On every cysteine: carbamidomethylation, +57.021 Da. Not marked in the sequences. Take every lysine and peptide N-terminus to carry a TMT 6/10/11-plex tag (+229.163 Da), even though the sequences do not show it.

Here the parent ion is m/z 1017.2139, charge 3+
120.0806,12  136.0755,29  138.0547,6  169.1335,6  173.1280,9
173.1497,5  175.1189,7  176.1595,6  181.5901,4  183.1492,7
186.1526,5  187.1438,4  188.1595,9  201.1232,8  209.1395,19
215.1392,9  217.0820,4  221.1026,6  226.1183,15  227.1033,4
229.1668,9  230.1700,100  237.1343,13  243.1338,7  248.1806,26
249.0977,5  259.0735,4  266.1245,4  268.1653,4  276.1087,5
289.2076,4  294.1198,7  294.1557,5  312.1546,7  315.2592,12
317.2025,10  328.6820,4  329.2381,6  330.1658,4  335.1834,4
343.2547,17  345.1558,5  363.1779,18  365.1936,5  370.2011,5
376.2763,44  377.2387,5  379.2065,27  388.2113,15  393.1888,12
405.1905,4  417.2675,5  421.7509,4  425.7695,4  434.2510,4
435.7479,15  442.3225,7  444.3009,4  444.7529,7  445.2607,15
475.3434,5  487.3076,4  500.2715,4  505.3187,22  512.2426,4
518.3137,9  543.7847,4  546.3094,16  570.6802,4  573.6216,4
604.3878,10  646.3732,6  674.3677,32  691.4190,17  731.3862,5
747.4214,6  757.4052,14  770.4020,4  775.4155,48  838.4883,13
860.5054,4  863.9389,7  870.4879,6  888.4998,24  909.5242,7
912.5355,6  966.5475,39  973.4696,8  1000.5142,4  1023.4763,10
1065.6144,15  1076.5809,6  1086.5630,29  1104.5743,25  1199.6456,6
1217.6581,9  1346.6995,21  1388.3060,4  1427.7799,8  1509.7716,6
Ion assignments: immonium F at 120.0806; immonium Y at 136.0755; internal SL-CO at 173.1280; internal TL-CO at 187.1438; internal SL at 201.1232; internal HV-CO at 209.1395; internal TL at 215.1392; internal ES at 217.0820; internal PQ at 226.1183; tag ion at 230.1700; internal HV at 237.1343; internal LE at 243.1338; internal QH at 266.1245; a1 at 289.2076; internal HVG at 294.1557; internal LES-H2O at 312.1546; b1 at 317.2025; internal LES at 330.1658; internal PQH at 363.1779; internal QHV at 365.1936; y1 at 376.2763; a2 at 417.2675; b2 at 445.2607; y2-H2O at 487.3076; y2 at 505.3187; a3 at 518.3137; b3 at 546.3094; y3 at 604.3878; a4 at 646.3732; b4 at 674.3677; y4 at 691.4190; a5 at 747.4214; b5-H2O at 757.4052; b5 at 775.4155; y5 at 838.4883; a6 at 860.5054; b6-H2O at 870.4879; b6 at 888.4998; y6 at 909.5242; y7 at 966.5475; b7-NH3 at 1000.5142; y8 at 1065.6144; a8 at 1076.5809; b8-H2O at 1086.5630; b8 at 1104.5743; b9-H2O at 1199.6456; b9 at 1217.6581; b10 at 1346.6995; y11 at 1427.7799; b11 at 1509.7716
Peptide call: SQTQTLESLEYIPQHVGAFSVEK
ID confidence: firm, 99%
Modifications: only the fixed ones
Formula: C131[13C]8H219N31[15N]2O43
Intensity explained: 68%
Bonds covered: 19 of 22
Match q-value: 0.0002
From protein: Alsin (Als2, P0C5Y8)
Organism: Rattus norvegicus
Measured neutral mass: 3048.620 Da

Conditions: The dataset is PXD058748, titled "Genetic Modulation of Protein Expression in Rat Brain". Species: Rattus norvegicus. The proteins had been digested by trypsin. Spectra were recorded on Orbitrap Fusion using HCD fragmentation.